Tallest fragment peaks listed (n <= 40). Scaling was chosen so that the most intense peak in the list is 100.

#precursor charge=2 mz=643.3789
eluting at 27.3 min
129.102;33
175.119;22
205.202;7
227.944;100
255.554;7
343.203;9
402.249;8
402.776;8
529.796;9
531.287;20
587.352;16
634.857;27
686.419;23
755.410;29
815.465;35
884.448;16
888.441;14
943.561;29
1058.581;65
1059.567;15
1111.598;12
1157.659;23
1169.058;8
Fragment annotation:
y1 175.119
y5 587.352
y6 686.419
y7 815.465
y8 943.561
y9 1058.581
y9 2+ 529.796
y10 1157.659
b3 343.203
parent-NH3 2+ 634.857
Putative IDs:
* KVDKEVEAVLR (confidence 0.99)
Chemical formula: C56H100N16O18
Theoretical neutral mass: 1284.7402 Da
Explained intensity: 48%
Bond coverage: 7 of 10
Source protein: Carboxymethylenebutenolidase homolog (Cmbl, G5B709)
Location: 105-115
Neutral mass: 1284.743 Da
Order not fixed by the main ion series: E7-L10

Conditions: Species listed for the study: Mus musculus and Heterocephalus glaber. Recorded for this sample: extract: in-gel tryptic digest. Peptides were generated by digestion with trypsin. Instrument used: Orbitrap Exploris 480. Fragmentation used: HCD.